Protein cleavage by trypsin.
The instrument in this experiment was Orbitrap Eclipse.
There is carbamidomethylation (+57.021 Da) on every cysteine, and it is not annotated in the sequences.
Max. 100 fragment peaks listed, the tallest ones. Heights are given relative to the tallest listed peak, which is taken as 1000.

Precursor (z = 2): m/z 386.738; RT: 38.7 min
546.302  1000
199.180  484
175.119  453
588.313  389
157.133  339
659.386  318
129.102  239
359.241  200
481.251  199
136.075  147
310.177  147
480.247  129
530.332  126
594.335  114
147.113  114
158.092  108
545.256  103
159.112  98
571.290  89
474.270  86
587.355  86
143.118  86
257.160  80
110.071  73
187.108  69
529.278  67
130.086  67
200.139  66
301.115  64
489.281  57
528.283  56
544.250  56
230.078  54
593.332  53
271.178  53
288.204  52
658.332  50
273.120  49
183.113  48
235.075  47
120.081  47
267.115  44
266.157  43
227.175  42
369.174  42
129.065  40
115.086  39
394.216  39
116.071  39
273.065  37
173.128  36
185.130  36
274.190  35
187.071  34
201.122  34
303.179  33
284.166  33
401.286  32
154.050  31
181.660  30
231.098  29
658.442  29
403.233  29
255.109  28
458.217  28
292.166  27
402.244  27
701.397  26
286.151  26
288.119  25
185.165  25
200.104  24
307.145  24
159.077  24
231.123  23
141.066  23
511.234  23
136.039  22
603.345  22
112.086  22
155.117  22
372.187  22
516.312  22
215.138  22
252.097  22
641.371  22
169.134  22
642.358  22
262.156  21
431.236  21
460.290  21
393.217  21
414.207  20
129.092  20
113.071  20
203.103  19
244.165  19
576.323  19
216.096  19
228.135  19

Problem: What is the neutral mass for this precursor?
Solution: 771.461 Da. Working: subtract the proton mass 1.00728 from the m/z, then multiply by 2.

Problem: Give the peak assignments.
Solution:
- y1, 175.12
- y2, 274.19
- y3, 402.24
- y4, 489.28
- y5, 546.30
- y6, 659.39
- b2, 227.18
- y1-NH3, 158.09
- y2-NH3, 257.16
- y5-H2O, 528.28
- y5-NH3, 529.28
- y6-H2O, 641.37
- y6-NH3, 642.36
- a2, 199.18
- int. GSQ-H2O, 255.11
- int. GSQ, 273.12
- int. GSQV, 372.19
- immonium R-NH3, 112.09

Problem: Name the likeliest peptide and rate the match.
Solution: LLGSQVR (99%)

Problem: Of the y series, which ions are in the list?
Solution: y1, y2, y3, y4, y5 and y6.

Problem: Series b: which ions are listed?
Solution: b2.